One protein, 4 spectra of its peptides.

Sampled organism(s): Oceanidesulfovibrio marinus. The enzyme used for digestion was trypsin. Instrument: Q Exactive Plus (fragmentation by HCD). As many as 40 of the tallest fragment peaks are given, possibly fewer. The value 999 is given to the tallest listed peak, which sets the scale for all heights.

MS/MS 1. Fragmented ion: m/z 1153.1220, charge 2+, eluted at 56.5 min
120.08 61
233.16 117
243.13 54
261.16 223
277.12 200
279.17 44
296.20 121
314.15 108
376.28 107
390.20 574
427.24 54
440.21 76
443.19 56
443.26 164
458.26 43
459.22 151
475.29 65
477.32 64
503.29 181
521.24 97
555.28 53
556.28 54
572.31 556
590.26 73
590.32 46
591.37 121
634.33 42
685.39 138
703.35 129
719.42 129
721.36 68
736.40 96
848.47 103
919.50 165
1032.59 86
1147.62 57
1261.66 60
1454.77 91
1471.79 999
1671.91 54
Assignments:
| m/z | ion |
|---|---|
| 376.28 | y1 |
| 477.32 | y2 |
| 591.37 | y3 |
| 719.42 | y4 |
| 848.47 | y5 |
| 919.50 | y6 |
| 1032.59 | y7 |
| 1147.62 | y8 |
| 1261.66 | y9 |
| 1471.79 | y11 |
| 736.40 | y11^2+ |
| 1671.91 | y13 |
| 261.16 | b2 |
| 390.20 | b3 |
| 503.29 | b4 |
| 634.33 | b5 |
| 721.36 | b6 |
| 1454.77 | y11-NH3 |
| 703.35 | b6-H2O |
| 233.16 | a2 |
| 475.29 | a4 |
| 243.13 | EI internal |
| 277.12 | FE internal |
| 440.21 | PLND internal |
| 521.24 | FEIM internal |
| 120.08 | F immonium |
Match: LFEIMSIPLNDIAEQNTK(+229.16), high

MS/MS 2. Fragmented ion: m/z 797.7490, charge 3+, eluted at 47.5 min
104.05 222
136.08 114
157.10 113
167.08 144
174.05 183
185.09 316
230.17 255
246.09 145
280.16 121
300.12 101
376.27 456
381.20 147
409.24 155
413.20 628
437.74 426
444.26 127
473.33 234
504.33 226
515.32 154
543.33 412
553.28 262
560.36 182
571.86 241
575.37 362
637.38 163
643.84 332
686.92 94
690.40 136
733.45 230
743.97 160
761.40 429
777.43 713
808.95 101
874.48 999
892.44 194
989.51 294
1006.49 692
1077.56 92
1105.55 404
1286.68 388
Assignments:
| m/z | ion |
|---|---|
| 376.27 | y1 |
| 504.33 | y2 |
| 575.37 | y3 |
| 690.40 | y4 |
| 777.43 | y5 |
| 874.48 | y6 |
| 437.74 | y6^2+ |
| 989.51 | y7 |
| 1286.68 | y10 |
| 643.84 | y10^2+ |
| 444.26 | b2 |
| 543.33 | b3 |
| 761.40 | b4 |
| 892.44 | b5 |
| 1006.49 | b6 |
| 1105.55 | b7 |
| 1077.56 | a7 |
| 157.10 | PS-CO internal |
| 167.08 | PS-H2O internal |
| 185.09 | PS internal |
| 246.09 | MN internal |
| 300.12 | DPS internal |
| 413.20 | PSID internal |
| 104.05 | M immonium |
| 230.17 | whole tag |
Match: (+229.16)-DVVW(+31.99)MNVPSIDPSDAQK(+229.16), fairly high

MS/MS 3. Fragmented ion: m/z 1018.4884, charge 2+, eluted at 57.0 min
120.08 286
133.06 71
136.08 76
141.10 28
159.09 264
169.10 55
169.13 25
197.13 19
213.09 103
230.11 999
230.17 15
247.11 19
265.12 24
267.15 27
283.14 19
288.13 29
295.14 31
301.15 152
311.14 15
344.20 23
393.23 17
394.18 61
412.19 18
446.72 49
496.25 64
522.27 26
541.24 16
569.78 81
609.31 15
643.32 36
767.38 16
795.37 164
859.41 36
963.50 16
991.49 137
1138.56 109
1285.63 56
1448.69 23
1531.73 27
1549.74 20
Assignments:
| m/z | ion |
|---|---|
| 133.06 | y1 |
| 230.11 | y2 |
| 301.15 | y3 |
| 393.23 | b1 |
| 522.27 | b2 |
| 609.31 | b3 |
| 795.37 | b5 |
| 991.49 | b7 |
| 1138.56 | b8 |
| 1285.63 | b9 |
| 1448.69 | b10 |
| 1549.74 | b11 |
| 213.09 | y2-NH3 |
| 1531.73 | b11-H2O |
| 767.38 | a5 |
| 963.50 | a7 |
| 141.10 | AP-CO internal |
| 169.10 | AP internal |
| 169.13 | PV-CO internal |
| 197.13 | PV internal |
| 247.11 | YT-H2O internal |
| 265.12 | YT internal |
| 267.15 | FF-CO internal |
| 283.14 | FY-CO internal |
| 288.13 | TW internal |
| 295.14 | FF internal |
| 311.14 | FY internal |
| 344.20 | PVF internal |
| 394.18 | FYT-H2O internal |
| 412.19 | FYT internal |
| 120.08 | F immonium |
| 136.08 | Y immonium |
| 159.09 | W immonium |
| 230.17 | whole tag |
Match: (+229.16)-YESGEPVFFYTWAPN, high

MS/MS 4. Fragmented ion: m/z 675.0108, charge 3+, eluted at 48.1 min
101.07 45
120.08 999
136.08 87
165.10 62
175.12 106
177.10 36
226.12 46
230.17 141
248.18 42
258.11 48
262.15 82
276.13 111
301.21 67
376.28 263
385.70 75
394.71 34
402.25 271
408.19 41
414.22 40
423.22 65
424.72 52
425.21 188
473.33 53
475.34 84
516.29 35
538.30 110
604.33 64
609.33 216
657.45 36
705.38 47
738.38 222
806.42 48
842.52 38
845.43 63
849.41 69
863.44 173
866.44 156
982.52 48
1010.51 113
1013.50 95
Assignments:
| m/z | ion |
|---|---|
| 175.12 | y1 |
| 262.15 | y2 |
| 425.21 | y3 |
| 538.30 | y4 |
| 609.33 | y5 |
| 738.38 | y6 |
| 866.44 | y7 |
| 1013.50 | y8 |
| 301.21 | b1 |
| 402.25 | b2 |
| 604.33 | b3 |
| 705.38 | b4 |
| 806.42 | b5 |
| 863.44 | b6 |
| 1010.51 | b7 |
| 408.19 | y3-NH3 |
| 849.41 | y7-NH3 |
| 424.72 | y7-H2O^2+ |
| 845.43 | b6-H2O |
| 982.52 | a7 |
| 258.11 | QE internal |
| 276.13 | FQ internal |
| 101.07 | Q immonium |
| 120.08 | F immonium |
| 136.08 | Y immonium |
| 230.17 | whole tag |
Match: (+229.16)-ATW(+15.99)TTGFFQEAIYSR, fairly high

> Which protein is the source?
Glycine betaine/L-proline ABC transporter substrate-binding protein ProX (proX, A0A6P1ZF96).

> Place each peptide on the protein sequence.
ATWTTGFFQEAIYSR (39-53), YESGEPVFFYTWAPN (201-215), DVVWMNVPSIDPSDAQK (226-242), LFEIMSIPLNDIAEQNTK (288-305).

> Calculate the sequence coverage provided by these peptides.
The covered part amounts to 65 of 343 residues (19%).